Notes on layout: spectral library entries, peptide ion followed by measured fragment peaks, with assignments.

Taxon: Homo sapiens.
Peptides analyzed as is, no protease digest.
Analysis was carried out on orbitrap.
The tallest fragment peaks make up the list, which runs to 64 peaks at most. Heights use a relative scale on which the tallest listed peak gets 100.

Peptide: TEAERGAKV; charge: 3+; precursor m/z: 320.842
[72.082,87%] = imm(V);
[74.061,91%] = a1;
[84.045,50%] = imm(E-18);
[84.082,43%] = imm(K-17);
[86.097,13%];
[101.072,5%];
[102.056,19%] = imm(E);
[104.071,13%];
[118.087,26%] = y1;
[122.082,7%];
[129.103,100%];
[139.124,13%];
[140.071,21%];
[147.113,4%];
[155.081,5%];
[158.081,4%];
[167.082,5%];
[168.066,15%];
[174.113,11%];
[185.093,16%];
[201.087,4%];
[203.103,54%] = a2;
[213.087,5%] = b2-18;
[229.155,4%] = y2-17;
[231.098,13%] = b2;
[246.183,6%] = y2;
[302.159,6%];
[307.175,16%];
[316.181,25%];
[317.145,6%];
[330.196,4%] = y6^2;
[342.714,5%];
[345.177,9%];
[356.709,8%] = y7-18^2;
[357.199,11%] = y7-17^2;
[365.147,4%];
[392.208,5%];
[407.235,6%];
[413.262,5%] = RGAK internal;
[422.223,5%] = b8^2;
[457.254,14%];
[485.249,30%];
[502.273,6%];
[503.261,5%];
[525.240,6%];
[542.307,11%];
[568.286,16%];
[586.293,6%];
[596.280,33%];
[613.344,28%];
[614.306,13%];
[631.353,27%];
[659.381,5%] = y6;
[724.373,5%];
[730.413,76%] = y7;
[742.382,39%];
[760.399,29%];
[766.385,4%];
[823.425,4%];
[841.452,35%] = y8-18;
[859.467,39%] = y8;
[861.455,4%];
[881.454,10%];
[896.496,14%]
Conf.: 0.99